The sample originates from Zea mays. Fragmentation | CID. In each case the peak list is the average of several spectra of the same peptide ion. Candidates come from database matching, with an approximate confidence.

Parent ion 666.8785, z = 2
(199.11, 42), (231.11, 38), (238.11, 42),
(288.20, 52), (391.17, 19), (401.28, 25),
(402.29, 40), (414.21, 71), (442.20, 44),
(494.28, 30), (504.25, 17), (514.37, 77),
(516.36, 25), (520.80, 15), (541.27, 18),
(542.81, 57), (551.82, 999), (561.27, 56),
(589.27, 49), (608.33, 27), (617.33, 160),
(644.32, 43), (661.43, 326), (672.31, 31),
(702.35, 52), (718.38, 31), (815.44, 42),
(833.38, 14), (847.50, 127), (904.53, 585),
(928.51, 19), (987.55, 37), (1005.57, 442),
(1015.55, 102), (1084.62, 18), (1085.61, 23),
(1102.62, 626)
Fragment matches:
199.11  int. PT
231.11  b2
288.20  y2
391.17  int. GWF
401.28  y3
442.20  int. PTGW
494.28  y8-H2O(2+)
504.25  int. GWFL
514.37  y4
542.81  y9-H2O(2+)
551.82  y9(2+)
589.27  int. PTGWF
608.33  y10-H2O(2+)
617.33  y10(2+)
644.32  a6
661.43  y5
672.31  b6
702.35  int. PTGWFL
847.50  y6
904.53  y7
987.55  y8-H2O
1005.57  y8
1084.62  y9-H2O
1085.61  y9-NH3
1102.62  y9
Matches:
1) VMPTGWFLLLR (0.99)
PTMs: none
Monoisotopic mass: 1331.7424 Da
Matched intensity: 89%
Cleavages seen: 9 of 10
Order taken from the database: L10-R11